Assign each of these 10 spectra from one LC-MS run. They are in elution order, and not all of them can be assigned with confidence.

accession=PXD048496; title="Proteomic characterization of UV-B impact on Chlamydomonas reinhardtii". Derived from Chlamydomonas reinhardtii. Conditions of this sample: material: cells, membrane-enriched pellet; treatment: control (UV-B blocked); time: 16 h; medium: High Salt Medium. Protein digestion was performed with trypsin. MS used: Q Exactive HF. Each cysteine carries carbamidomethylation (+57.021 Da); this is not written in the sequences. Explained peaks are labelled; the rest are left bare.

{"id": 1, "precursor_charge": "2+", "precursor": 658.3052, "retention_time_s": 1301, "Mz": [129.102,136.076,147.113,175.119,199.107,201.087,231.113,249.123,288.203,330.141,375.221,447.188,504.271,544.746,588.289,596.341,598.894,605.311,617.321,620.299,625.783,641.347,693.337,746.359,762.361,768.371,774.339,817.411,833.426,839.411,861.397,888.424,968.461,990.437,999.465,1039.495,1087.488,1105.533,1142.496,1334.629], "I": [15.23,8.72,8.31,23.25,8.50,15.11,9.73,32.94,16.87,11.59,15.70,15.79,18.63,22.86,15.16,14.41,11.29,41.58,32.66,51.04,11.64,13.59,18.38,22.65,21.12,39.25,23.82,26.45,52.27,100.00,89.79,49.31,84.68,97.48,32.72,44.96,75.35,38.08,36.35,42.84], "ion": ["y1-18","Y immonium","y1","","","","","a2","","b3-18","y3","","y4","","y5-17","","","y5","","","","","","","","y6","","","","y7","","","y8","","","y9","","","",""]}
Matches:
- EFAEAYTEVEK: confident
Formula: C59H86N12O22 | Precursor error: -1.6 ppm | Intensity explained: 33% | Backbone bonds with an ion: 8 of 10 | Measured neutral mass: 1314.596 Da

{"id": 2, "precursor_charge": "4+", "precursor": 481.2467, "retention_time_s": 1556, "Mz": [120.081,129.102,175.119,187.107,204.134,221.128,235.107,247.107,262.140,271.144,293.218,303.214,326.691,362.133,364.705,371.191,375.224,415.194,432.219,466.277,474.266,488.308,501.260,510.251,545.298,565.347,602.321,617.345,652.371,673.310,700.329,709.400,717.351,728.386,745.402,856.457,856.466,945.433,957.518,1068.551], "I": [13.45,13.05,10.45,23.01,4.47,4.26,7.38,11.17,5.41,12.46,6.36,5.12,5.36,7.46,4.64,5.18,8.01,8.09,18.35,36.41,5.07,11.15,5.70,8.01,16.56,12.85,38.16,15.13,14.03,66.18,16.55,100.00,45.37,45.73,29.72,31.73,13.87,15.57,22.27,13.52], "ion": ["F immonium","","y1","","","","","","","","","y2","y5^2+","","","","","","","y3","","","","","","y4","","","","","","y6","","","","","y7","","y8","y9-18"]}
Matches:
- NSTEYKLETFGSVYKR: confident
Formula: C86H132N22O28 | Precursor error: -0.2 ppm | Intensity explained: 32% | Backbone bonds with an ion: 8 of 15 | Protein match: 40S ribosomal protein S7 (CHLRE_12g498900v5, A8JGI9) | Measured neutral mass: 1920.958 Da

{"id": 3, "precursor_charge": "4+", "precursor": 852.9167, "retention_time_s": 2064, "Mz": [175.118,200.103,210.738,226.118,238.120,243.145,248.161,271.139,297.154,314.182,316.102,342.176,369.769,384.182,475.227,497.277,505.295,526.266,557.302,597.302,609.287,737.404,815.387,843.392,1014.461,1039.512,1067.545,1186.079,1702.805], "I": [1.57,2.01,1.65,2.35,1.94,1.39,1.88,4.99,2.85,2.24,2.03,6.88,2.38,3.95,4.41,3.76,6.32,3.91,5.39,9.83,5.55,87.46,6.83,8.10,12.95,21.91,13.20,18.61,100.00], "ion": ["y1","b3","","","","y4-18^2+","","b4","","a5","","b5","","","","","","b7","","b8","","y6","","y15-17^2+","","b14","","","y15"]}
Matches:
- GAAAAPSAGAATAAPSAGAAAAAGTEGEYTDIPHSQIR: tentative
Measured neutral mass: 3407.638 Da

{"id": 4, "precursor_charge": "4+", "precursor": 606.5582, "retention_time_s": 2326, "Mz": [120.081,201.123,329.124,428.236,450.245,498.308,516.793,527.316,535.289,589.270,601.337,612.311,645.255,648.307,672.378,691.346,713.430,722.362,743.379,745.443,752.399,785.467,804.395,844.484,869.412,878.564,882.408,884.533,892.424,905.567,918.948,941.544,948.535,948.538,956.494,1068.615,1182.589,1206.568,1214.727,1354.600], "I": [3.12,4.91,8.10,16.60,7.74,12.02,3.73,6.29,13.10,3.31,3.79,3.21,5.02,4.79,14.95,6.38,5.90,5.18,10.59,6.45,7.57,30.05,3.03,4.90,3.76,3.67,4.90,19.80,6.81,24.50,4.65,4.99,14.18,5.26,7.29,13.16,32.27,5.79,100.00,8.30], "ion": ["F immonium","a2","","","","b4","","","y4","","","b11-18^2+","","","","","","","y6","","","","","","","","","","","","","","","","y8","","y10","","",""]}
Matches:
- DILRPPPTGFM[Oxidation]PENVAHPYQK: fairly confident
Formula: C110H167N29O31S | Precursor error: -2.7 ppm | Intensity explained: 19% | Backbone bonds with an ion: 5 of 20 | Protein match: Uncharacterized protein (CHLRE_09g402300v5, A8J1J8) | Measured neutral mass: 2422.204 Da

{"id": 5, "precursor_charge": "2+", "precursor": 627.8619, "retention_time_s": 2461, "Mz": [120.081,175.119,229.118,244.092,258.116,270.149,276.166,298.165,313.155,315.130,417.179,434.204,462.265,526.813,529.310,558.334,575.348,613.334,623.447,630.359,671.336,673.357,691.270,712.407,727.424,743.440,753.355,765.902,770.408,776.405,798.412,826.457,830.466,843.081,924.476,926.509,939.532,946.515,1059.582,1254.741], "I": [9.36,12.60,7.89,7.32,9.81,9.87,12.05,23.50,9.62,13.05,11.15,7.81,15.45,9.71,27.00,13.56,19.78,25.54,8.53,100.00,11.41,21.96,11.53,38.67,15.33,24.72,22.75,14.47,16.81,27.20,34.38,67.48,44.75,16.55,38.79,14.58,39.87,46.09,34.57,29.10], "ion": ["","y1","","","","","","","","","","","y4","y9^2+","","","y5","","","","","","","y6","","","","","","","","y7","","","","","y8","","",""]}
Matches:
- TTLLNHILSSR: confident
Formula: C54H95N17O17 | Precursor error: +0.0 ppm | Intensity explained: 22% | Backbone bonds with an ion: 7 of 10 | Protein match: CobW C-terminal domain-containing protein (CHLRE_16g692901v5, A0A2K3CSE2) | Measured neutral mass: 1253.709 Da

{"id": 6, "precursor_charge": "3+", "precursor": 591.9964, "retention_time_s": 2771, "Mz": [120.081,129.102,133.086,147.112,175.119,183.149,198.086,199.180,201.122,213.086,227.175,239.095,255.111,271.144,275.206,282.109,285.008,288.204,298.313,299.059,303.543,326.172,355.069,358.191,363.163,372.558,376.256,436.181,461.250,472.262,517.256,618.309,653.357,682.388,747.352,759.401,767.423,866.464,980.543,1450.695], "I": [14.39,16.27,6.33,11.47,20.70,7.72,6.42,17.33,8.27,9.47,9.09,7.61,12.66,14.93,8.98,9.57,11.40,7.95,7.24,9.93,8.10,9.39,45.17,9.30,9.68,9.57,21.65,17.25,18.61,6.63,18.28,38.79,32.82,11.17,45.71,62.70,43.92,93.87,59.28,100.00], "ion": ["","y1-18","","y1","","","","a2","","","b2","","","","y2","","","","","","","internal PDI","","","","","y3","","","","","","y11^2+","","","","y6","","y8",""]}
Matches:
- ILGANPDINVYDITKK: fairly confident
Formula: C80H132N20O25 | Precursor error: +0.1 ppm | Intensity explained: 26% | Backbone bonds with an ion: 7 of 15 | Protein match: Carboxypeptidase (CHLRE_06g279400v5, A8J1Y2) | Measured neutral mass: 1772.967 Da

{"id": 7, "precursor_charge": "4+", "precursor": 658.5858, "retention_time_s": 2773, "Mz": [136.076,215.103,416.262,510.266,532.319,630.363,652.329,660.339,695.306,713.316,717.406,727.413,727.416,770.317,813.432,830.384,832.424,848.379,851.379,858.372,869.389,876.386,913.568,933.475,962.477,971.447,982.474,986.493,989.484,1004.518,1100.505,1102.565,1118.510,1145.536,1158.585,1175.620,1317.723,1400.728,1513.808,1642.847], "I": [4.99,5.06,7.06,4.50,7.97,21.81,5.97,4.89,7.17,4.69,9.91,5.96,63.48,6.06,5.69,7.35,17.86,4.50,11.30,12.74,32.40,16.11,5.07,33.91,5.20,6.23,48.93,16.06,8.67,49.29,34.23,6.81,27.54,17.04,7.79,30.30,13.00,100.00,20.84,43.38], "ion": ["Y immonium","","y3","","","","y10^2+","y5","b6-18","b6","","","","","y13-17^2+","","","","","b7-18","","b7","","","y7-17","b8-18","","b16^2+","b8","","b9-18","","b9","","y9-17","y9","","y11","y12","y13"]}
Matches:
- ESERPNYLELPQPVRYEDIQR: fairly confident
Formula: C115H179N33O38 | Precursor error: +2.0 ppm | Intensity explained: 50% | Backbone bonds with an ion: 9 of 20 | Protein match: Uncharacterized protein (CHLRE_10g424450v5, A8ICB0) | Measured neutral mass: 2630.314 Da
Likely co-fragmented peptide: AATGCHATVIYVPPPFAAK (3+), giving 630.363 = y6, 727.413 = y7, 869.389 = b9, 982.474 = b10, 1145.536 = b11

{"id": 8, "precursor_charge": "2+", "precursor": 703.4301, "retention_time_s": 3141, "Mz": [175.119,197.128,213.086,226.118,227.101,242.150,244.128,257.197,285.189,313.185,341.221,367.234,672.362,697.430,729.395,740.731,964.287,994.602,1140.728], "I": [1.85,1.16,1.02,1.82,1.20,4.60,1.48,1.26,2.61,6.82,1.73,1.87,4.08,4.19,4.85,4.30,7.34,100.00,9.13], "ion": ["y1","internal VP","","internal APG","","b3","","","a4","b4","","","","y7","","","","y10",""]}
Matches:
- AVAAVPTVALAPGLR: fairly confident
Formula: C64H112N18O17 | Precursor error: +0.3 ppm | Intensity explained: 76% | Backbone bonds with an ion: 5 of 14 | Protein match: NADP-dependent oxidoreductase domain-containing protein (CHLRE_02g095127v5, A0A2K3E1T8) | Measured neutral mass: 1404.846 Da

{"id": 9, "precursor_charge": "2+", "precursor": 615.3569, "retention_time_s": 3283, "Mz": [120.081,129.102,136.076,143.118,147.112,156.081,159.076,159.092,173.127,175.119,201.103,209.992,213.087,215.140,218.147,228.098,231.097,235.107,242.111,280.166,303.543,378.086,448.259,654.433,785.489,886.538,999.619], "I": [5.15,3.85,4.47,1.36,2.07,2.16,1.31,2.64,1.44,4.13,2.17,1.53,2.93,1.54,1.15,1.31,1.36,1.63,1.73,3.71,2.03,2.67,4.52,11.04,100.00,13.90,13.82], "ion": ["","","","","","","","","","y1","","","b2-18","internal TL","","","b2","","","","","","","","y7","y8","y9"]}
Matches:
- ETLTPSLLLSR: fairly confident
Formula: C54H96N14O18 | Precursor error: -2.8 ppm | Intensity explained: 70% | Backbone bonds with an ion: 4 of 10 | Protein match: Peptidase M20 dimerisation domain-containing protein (CHLRE_17g728100v5, A0A2K3CQS1) | Measured neutral mass: 1228.699 Da

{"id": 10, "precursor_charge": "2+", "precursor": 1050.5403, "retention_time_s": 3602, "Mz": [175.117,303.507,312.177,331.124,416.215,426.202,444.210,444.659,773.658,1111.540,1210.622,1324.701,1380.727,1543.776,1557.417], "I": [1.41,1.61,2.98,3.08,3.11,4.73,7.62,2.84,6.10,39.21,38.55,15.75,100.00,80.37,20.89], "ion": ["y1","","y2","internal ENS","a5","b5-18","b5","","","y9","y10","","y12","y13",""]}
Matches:
- ITGGDIYGIVNENSLIEHR: fairly confident
Formula: C91H146N26O31 | Precursor error: +0.6 ppm | Intensity explained: 86% | Backbone bonds with an ion: 7 of 18 | Protein match: H(+)-transporting two-sector ATPase (CHLRE_10g461050v5, A8I164) | Measured neutral mass: 2099.066 Da